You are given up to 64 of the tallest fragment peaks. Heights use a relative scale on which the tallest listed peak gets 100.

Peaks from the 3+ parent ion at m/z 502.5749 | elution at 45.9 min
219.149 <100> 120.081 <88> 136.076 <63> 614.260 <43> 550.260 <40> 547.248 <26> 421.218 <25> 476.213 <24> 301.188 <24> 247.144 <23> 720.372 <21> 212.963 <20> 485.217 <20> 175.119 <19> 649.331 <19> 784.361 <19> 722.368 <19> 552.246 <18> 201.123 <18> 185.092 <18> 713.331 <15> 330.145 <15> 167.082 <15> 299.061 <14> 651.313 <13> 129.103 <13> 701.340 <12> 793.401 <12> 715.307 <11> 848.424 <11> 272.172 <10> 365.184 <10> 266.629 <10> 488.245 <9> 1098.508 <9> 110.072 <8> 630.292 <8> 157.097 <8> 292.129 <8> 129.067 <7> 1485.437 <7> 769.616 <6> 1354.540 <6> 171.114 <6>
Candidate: FVPSYQAVEYM[Oxidation]R, very strong
Modified residues: oxidation on M11; Monoisotopic mass: 1504.7021 Da; Matched intensity: 69%; Bonds covered: 6 of 11; Source protein: N(4)-(Beta-N-acetylglucosaminyl)-L-asparaginase (AGA, F1MGY9); Protein's organism: Bos taurus
Peak labels:
219.149 <100> [a2] 120.081 <88> [Imm-F] 136.076 <63> [Imm-Y] 614.260 <43> [y4] 550.260 <40> [y4-CH4SO] 547.248 <26> [int. PSYQA] 421.218 <25> [y3-CH4SO] 476.213 <24> [int. PSYQ] 301.188 <24> [?] 247.144 <23> [b2] 720.372 <21> [y6-CH4SO] 212.963 <20> [?] 485.217 <20> [y3] 175.119 <19> [y1] 649.331 <19> [y5-CH4SO] 784.361 <19> [y6] 722.368 <19> [?] 552.246 <18> [?] 201.123 <18> [?] 185.092 <18> [int. PS] 713.331 <15> [y5] 330.145 <15> [?] 167.082 <15> [int. PS-H2O] 299.061 <14> [?] 651.313 <13> [?] 129.103 <13> [?] 701.340 <12> [?] 793.401 <12> [?] 715.307 <11> [?] 848.424 <11> [y7-CH4SO] 272.172 <10> [?] 365.184 <10> [?] 266.629 <10> [?] 488.245 <9> [?] 1098.508 <9> [?] 110.072 <8> [?] 630.292 <8> [y10(2+)] 157.097 <8> [int. PS-CO] 292.129 <8> [int. YQ] 129.067 <7> [?] 1485.437 <7> [?] 769.616 <6> [?] 1354.540 <6> [?] 171.114 <6> [int. AV]

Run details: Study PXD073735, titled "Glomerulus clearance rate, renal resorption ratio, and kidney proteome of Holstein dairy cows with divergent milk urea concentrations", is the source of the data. Source organism: Bos taurus. The sample: strain: German Holstein; material: kidney cortex and medulla; medium: total mixed ration, 15% crude protein. Digestion enzyme: trypsin. The measurements were made on Q Exactive HF.